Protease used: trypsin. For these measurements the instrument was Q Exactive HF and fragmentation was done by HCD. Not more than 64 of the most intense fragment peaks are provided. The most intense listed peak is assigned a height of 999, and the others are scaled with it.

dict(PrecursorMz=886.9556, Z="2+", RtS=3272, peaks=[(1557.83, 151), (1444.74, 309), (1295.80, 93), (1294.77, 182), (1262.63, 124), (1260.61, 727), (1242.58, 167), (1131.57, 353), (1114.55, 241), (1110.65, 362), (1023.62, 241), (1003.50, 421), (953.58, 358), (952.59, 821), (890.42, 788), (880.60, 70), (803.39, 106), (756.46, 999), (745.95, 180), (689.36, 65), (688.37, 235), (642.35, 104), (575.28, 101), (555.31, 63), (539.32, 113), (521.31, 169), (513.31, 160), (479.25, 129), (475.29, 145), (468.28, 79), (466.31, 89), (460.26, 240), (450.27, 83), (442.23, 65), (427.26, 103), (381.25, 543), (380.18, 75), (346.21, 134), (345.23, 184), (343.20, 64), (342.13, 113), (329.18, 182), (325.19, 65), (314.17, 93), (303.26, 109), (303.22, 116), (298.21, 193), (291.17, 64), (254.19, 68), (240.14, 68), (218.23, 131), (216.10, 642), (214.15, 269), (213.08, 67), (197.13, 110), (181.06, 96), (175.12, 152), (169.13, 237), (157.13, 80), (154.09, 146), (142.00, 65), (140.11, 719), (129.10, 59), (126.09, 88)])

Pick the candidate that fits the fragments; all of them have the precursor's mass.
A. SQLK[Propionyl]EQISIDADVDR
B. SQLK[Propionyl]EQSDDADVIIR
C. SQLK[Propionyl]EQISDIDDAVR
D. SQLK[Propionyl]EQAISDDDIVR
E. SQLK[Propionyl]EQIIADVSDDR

SQLK[Propionyl]EQISDIDDAVR, candidate C. Matched ions (b and y): 13 for A, 10 for B, 16 for C, 10 for D and 11 for E.

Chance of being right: 90%
Annotated peaks: 175.12 [y1], 345.23 [y3], 460.26 [y4], 575.28 [y5], 688.37 [y6], 803.39 [y7], 890.42 [y8], 1003.50 [y9], 1131.57 [y10], 1260.61 [y11], 1444.74 [y12], 1557.83 [y13], 216.10 [b2], 329.18 [b3], 513.31 [b4], 642.35 [b5], 1114.55 [y10-NH3], 1242.58 [y11-H2O], 427.26 [internal-LK[Propionyl]E], 442.23 [internal-K[Propionyl]EQ], 555.31 [internal-QLK[Propionyl]E]